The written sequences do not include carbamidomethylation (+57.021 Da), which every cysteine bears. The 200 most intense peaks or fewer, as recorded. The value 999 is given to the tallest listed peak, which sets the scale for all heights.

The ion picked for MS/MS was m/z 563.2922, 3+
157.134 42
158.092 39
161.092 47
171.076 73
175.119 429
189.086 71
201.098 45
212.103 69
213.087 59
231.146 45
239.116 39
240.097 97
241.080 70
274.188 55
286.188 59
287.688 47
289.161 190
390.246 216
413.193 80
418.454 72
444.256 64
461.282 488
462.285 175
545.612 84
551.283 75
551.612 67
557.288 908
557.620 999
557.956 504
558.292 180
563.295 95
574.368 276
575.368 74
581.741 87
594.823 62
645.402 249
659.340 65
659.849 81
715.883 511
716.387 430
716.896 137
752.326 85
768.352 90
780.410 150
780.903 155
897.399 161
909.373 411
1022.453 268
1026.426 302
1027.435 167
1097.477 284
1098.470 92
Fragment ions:
ion	m/z
y1	175.12
y3	390.25
y4	461.28
y4++	231.15
y5	574.37
y5++	287.69
y6	645.40
y10++	594.82
y11++	659.34
y12++	715.88
y13++	780.41
y1-NH3	158.09
y2-NH3	286.19
y4-NH3	444.26
b2-H2O	240.10
b2-NH3	241.08
b6-NH3	768.35
b7-NH3	897.40
b8-NH3	1026.43
b9-NH3	1097.48
parent-H2O+++	557.29
parent+++	563.30
y4 isotope	462.29
parent-H2O+++ isotope	557.62
parent-H2O+++ 2nd isotope	557.96
parent-H2O+++ 3rd isotope	558.29
y5 isotope	575.37
y12++ isotope	716.39
b8-NH3 isotope	1027.44
Top hit: QELEREEEALASKR, very strong, 99%
PTMs: none
Molecular formula: C69H118N22O27
Monoisotopic mass: 1686.8537 Da
Precursor error: +0.6 ppm
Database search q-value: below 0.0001
Source protein: Smoothelin (Smtn, Q921U8)
Location: 40-53
Species: Mus musculus
Precursor neutral mass: 1686.855 Da
Residues whose order the peaks leave open: R5-E8, S12-K13

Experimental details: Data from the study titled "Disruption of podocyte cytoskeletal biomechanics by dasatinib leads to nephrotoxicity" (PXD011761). The analysed material came from Mus musculus. Sample details: strain: conditionally immortalized mouse podocyte line; material: differentiated podocytes (cultured cells); treatment: dasatinib; dose: 2 µM; time: 1 h treatment; extract: phosphotyrosine immunoprecipitation, in-gel trypsin digest. The proteins were cleaved with trypsin. Instrument of acquisition: Q Exactive.